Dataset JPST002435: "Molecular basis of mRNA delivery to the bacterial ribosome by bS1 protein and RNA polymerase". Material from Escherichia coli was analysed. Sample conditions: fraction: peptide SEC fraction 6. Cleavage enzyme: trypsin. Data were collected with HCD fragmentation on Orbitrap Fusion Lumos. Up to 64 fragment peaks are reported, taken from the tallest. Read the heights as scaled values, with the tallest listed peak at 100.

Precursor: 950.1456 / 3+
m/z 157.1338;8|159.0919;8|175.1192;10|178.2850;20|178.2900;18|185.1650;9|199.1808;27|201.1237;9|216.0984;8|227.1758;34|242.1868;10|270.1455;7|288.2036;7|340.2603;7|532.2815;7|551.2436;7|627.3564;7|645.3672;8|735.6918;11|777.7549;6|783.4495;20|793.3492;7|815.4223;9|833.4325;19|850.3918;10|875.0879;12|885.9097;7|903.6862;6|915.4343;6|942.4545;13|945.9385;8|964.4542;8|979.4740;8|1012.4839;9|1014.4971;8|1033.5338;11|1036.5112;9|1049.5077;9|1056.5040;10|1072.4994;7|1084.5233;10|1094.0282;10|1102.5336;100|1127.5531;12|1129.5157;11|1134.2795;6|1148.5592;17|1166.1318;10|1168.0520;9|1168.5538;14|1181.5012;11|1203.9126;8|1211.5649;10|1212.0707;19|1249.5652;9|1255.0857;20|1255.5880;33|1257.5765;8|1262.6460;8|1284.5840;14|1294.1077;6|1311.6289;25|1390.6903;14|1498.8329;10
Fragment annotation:
199.1808,a2+
227.1758,b2+
340.2603,b3+
627.3564,b6-H2O+
645.3672,b6+
1033.5338,y9+
1094.0282,y20-NH3++
1102.5336,y20++
1148.5592,y10+
1168.0520,y21++
1168.5538,y21++ isotope
1211.5649,y22++
1212.0707,y22++ isotope
1255.0857,y23++
1255.5880,y23++ isotope
1311.6289,y24++
1390.6903,y12+
Peptide call: ILLSSMPGC(+57.02)AVTEVEIDGVLHEYSTK 90%
Error: +4.0 ppm
Explained intensity: 44%
Bonds covered: 8 of 25
Protein match: DNA-directed RNA polymerase subunit alpha (rpoA, P0A7Z6)
Measured neutral mass: 2847.415 Da
Stretches of unproven order: P7-V14, E15-I16, G18-K26